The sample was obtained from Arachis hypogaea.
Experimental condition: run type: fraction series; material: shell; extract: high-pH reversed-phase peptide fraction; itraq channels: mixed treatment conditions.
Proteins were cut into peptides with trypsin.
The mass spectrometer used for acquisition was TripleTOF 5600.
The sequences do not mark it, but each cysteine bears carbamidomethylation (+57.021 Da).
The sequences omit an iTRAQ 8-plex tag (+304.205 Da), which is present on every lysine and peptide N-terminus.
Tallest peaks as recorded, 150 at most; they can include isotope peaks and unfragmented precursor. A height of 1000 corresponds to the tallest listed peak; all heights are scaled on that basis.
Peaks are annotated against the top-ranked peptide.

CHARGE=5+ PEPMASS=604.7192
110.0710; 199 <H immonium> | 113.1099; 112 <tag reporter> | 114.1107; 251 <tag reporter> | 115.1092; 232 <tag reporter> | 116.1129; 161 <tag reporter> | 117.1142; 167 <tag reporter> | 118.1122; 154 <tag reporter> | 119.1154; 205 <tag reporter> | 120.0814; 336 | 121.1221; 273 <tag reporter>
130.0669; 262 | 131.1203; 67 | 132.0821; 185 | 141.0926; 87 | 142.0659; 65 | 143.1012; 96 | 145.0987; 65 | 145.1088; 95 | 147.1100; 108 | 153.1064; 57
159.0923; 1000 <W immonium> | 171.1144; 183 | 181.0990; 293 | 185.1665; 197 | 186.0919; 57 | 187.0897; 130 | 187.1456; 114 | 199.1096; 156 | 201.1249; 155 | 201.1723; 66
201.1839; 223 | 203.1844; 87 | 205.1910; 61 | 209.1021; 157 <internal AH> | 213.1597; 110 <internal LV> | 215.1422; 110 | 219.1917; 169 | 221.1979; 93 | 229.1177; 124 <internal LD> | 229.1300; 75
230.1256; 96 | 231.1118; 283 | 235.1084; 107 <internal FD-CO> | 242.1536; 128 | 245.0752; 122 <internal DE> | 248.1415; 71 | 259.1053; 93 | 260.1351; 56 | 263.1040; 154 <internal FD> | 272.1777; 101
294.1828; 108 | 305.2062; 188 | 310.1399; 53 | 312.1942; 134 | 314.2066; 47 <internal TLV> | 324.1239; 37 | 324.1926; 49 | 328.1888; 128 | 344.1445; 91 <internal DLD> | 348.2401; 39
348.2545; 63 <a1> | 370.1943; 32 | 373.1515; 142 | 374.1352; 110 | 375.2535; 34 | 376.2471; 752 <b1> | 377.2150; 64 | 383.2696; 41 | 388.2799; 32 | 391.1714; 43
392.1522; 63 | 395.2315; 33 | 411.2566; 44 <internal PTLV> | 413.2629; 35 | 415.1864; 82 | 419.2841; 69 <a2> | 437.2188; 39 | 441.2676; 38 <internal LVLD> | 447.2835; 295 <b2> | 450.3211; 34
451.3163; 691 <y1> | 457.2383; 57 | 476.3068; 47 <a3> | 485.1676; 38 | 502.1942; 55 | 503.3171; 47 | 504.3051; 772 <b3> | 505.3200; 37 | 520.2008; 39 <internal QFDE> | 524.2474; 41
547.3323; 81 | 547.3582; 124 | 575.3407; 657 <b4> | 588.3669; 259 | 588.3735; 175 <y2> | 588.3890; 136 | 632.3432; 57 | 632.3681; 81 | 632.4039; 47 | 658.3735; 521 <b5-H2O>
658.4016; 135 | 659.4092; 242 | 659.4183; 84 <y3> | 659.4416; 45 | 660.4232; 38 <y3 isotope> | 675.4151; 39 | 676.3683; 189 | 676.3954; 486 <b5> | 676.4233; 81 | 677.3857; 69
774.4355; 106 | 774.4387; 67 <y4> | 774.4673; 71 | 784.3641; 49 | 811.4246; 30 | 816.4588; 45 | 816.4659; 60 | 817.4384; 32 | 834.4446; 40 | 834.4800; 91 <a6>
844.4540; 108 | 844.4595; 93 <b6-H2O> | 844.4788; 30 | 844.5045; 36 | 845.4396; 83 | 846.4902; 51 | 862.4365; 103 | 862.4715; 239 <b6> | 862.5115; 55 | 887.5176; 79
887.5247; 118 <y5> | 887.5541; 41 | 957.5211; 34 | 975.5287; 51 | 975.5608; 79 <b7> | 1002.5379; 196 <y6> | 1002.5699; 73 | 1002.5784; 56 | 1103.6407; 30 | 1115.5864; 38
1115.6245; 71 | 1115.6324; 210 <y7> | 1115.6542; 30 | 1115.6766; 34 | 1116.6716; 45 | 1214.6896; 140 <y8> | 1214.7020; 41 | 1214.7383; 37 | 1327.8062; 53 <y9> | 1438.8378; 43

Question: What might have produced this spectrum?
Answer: AAGATWIQFDEPTLVLDLDAHK
Confidence: firm, 99%

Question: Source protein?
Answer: 5-methyltetrahydropteroyltriglutamate--homocysteine S-methyltransferase (Ahy_B06g084100, A0A444YR86), residues 234 to 255 (shared; other genes: 1).

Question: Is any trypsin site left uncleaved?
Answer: Zero.

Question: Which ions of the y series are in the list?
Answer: y1, y2, y3, y4, y5, y6, y7, y8 and y9.

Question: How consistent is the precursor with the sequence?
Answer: That is an error of -22.5 ppm, since the calculated m/z is 604.7328.